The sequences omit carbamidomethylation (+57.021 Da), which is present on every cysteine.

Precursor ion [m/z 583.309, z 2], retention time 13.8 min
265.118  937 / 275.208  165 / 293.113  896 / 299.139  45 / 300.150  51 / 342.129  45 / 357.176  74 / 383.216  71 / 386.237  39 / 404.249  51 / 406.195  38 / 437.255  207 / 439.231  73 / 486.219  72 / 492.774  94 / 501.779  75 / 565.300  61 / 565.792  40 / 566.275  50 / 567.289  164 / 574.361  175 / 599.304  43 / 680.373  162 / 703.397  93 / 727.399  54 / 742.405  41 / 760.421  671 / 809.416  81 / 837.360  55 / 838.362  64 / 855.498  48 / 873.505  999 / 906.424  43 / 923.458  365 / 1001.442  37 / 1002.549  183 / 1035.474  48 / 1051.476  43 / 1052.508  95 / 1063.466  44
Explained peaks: y2 +KK (275.208) | y3 +E (404.249) | y5 +GI (574.361) | y6 +E (703.397) | y7 +G (760.421) | y8 +L (873.505) | y8++ (437.255) | y9 +E (1002.549) | y9++ (501.779) | b2 +YE (293.113) | b3 +L (406.195) | y3-H2O (386.237) | y7-H2O (742.405) | y8-H2O (855.498) | y9-H2O++ (492.774) | a2 (265.118) | int(LGEG) (357.176)
Best match: YELGEGIEKK, probability 99%
Calculated monoisotopic mass: 1164.6027 Da
Intensity explained: 73%
Bond coverage: 7 of 9
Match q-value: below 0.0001

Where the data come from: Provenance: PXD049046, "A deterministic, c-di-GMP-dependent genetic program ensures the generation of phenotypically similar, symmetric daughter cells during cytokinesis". The sample originates from Myxococcus xanthus. Sample conditions: material: cells; treatment: biotin 100 µM and cephalexin 35 µg/ml; time: 4 h; medium: 1% CTT liquid medium; extract: streptavidin enrichment of biotinylated proteins, on-bead tryptic digest. For digestion, trypsin was used. For these measurements the instrument was Orbitrap Exploris 480 and fragmentation was done by HCD.